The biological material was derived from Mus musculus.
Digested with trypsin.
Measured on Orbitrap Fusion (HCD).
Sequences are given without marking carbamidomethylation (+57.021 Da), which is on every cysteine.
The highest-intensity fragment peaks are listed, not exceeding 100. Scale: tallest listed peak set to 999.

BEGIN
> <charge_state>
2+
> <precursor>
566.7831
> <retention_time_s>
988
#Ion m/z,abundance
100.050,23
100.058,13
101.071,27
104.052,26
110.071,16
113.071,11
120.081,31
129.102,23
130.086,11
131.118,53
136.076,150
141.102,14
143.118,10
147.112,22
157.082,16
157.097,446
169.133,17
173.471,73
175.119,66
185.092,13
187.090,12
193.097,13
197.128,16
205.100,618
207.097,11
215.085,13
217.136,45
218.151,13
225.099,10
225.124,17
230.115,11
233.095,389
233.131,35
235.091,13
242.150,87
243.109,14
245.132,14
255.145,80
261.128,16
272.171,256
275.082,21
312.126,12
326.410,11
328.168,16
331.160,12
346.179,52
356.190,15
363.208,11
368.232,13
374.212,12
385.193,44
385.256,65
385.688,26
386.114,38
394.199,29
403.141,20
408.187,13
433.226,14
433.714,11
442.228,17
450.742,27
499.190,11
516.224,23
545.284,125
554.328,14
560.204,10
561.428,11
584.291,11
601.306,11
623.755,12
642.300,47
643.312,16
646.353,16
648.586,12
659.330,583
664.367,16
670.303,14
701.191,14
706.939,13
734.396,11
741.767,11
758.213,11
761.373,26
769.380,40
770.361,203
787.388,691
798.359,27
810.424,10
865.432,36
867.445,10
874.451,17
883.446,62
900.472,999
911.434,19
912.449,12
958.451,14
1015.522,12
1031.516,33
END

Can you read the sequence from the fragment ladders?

The precursor appears at m/z 566.7831 with charge 2+; its neutral mass is 1131.552 Da.

y series read C-terminus first; origin at water plus a proton (19.018):
y1 175.119: +156.101 = R
y2 272.171: +97.052 = P
y3 385.256: +113.085 = L/I
y4 545.284: +160.028 = C(+57.02)
y5 659.330: +114.046 = N
y6 787.388: +128.058 = Q
y7 900.472: +113.084 = L/I
y8 1031.516: +131.044 = M
The gap from the last y ion to the whole peptide (MH+) is 101.04, which corresponds to T

b series from the N-terminal end, starting value H+ (1.007):
b2 233.095: +232.088 = a gap (could be M + T, in either order)
b3 346.179: +113.084 = L/I
b 958.451: +612.272 = residues left unassigned
Spacing between the final b ion and MH+ minus water: 156.10 = R

Peptide match TMLQNCLPR; calc. mass 1131.553 Da. The steps do not tell L from I, so the letters chosen there are not shown by the ladders.

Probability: 99%
Peak labels:
mz,ion
900.472,y7
787.388,y6
205.100,a2
659.330,y5
233.095,b2
272.171,y2
770.361,y6-NH3
545.284,y4
242.150,internal-LQ
255.145,y2-NH3
175.119,y1
385.256,y3
883.446,y7-NH3
346.179,b3
642.300,y5-NH3
217.136,internal-ML-CO
1031.516,y8
394.199,y6^2
101.071,Imm-Q
450.742,y7^2
104.052,Imm-M
385.688,y6-NH3^2
516.224,internal-LQNC
275.082,internal-NC
403.141,internal-QNC
442.228,y7-NH3^2
328.168,b3-H2O
356.190,internal-LQN
245.132,internal-ML
243.109,internal-QN
958.451,b8
368.232,y3-NH3
215.085,b2-H2O